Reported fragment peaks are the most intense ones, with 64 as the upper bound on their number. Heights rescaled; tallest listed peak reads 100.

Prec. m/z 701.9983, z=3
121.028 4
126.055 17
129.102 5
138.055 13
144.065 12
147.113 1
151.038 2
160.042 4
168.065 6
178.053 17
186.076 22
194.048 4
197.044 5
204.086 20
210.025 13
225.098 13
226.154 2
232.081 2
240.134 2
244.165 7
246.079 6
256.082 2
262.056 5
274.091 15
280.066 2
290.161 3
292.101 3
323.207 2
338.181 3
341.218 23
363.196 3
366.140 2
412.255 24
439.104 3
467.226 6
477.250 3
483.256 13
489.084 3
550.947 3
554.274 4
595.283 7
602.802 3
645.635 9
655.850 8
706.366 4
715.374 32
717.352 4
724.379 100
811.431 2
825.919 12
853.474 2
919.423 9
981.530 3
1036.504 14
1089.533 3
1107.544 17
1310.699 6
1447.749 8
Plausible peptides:
  HSLEQKPTDAPPK plus O-linked sugar of composition HexNAc1Hex1NeuAc1 (+656.228 Da), site not determined | 90%
Measured neutral mass: 2102.973 Da
Labelled peaks:
y(1)	147.113
y(2)	244.165
y(3)	341.218
y(4)	412.255
y(7)++	363.196
y(8)	853.474
y(9)	981.530
y(12)	1310.699
y(12)++	655.850
b(2)	225.098
b(3)	338.181
b(4)	467.226
b(5)	595.283
b(9)	1036.504
b(10)	1107.544
b(10)++	554.274
b(11)++	602.802
y(1)-H2O	129.102
y(2)-H2O	226.154
y(3)-H2O	323.207
b(10)-H2O	1089.533
ox HexNAc fragment	138.055
ox HexNAc fragment	144.065
ox HexNAc-2H2O	168.065
ox HexNAc-H2O	186.076
ox HexNAc	204.086
ox NeuAc-H2O	274.091
ox NeuAc	292.101
ox HexHexNAc	366.140
Y0+++	483.256
Y1+++	550.947
Y0++	724.379
Y1++	825.919
Y0	1447.749

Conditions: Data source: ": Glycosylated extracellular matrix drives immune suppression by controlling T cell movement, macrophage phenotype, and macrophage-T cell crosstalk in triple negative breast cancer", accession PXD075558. The sample under study is from Homo sapiens. Protease used: trypsin. Instrument for these spectra: Q Exactive.